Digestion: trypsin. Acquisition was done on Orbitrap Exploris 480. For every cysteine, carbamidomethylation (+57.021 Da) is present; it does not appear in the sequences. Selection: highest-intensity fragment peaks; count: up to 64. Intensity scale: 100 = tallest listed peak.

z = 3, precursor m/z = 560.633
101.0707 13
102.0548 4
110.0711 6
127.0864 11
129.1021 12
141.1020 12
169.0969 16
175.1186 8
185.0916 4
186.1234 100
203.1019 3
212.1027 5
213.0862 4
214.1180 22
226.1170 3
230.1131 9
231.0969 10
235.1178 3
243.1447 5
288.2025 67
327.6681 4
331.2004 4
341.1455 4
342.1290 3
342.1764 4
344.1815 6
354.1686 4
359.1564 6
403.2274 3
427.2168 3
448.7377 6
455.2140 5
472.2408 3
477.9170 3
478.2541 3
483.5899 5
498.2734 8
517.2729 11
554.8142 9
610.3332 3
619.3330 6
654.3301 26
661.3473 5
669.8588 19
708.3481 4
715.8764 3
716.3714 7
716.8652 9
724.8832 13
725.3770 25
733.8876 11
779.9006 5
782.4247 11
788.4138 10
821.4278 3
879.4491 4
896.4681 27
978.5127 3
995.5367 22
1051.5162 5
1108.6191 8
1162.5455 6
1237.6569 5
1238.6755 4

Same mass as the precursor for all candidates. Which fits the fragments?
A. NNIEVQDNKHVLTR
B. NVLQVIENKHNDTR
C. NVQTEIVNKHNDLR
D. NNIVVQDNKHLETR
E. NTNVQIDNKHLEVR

The answer is C, NVQTEIVNKHNDLR. Matching the b and y ions to the spectrum gives 3 for A, 3 for B, 19 for C, 3 for D and 2 for E.

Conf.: confident
Peak assignments:
ion	m/z
Q immonium	101.07
E immonium	102.05
H immonium	110.07
y1	175.12
a2	186.12
internal TE-CO	203.10
internal QT-H2O	212.10
internal TE-H2O	213.09
b2	214.12
internal QT	230.11
internal TE	231.10
internal NK	243.14
y2	288.20
y5++	327.67
internal QTE-H2O	341.15
b3	342.18
internal TEI	344.18
internal QTE	359.16
y3	403.23
y7++	448.74
internal QTEI	472.24
y8++	498.27
y4	517.27
y9++	554.81
y10-H2O++	610.33
y10++	619.33
y5	654.33
y11-NH3++	661.35
y11++	669.86
y12-H2O++	724.88
y12-NH3++	725.38
y12++	733.89
y6	782.42
y7-NH3	879.45
y7	896.47
y8-NH3	978.51
y8	995.54
y9	1108.62
y10	1237.66